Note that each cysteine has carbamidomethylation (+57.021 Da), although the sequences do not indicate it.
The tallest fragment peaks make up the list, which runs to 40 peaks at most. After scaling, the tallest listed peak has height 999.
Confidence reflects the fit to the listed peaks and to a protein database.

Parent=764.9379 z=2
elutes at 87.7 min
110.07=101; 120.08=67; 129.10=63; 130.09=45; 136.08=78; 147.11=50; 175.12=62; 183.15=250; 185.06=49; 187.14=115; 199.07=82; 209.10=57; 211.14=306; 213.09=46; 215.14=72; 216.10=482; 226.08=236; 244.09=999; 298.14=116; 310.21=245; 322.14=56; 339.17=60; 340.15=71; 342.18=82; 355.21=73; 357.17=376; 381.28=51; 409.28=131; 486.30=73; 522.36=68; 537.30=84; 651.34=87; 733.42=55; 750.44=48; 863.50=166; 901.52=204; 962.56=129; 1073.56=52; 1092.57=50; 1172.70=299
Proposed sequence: NEIPLVVLNNLYK
Assignment confidence: confident
Modified residues: none | Calculated mass: 1527.8661 Da | Error: -3.2 ppm | Bond coverage: 6 of 12 | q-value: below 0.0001 | Species: Nitrospira moscoviensis | Neutral mass: 1527.861 Da | Stretches of unproven order: N1-E2, P4-L5, V6-L8, N10-Y12
Ion assignments: 147.11 y1; 537.30 y4; 651.34 y5; 962.56 y8; 1172.70 y10; 244.09 b2; 357.17 b3; 129.10 y1-H2O; 130.09 y1-NH3; 226.08 b2-H2O; 339.17 b3-H2O; 340.15 b3-NH3; 216.10 a2; 183.15 internal IP-CO; 211.14 internal IP; 310.21 internal PLV; 342.18 internal LNN; 409.28 internal PLVV; 522.36 internal PLVVL; 136.08 Y immonium

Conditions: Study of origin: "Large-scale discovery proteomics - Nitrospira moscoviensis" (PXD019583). Biological source: Nitrospira moscoviensis. Sample conditions: run type: fraction series; strain: M-1; genome: NZ_CP011801.1; material: cells; medium: NOB mineral salts medium with nitrite; setting: membrane bioreactor, steady state; extract: soluble protein fraction, high pH reversed-phase fractionated; fraction: high pH fraction 8. Proteins were proteolysed with trypsin. Instrument used: Q Exactive.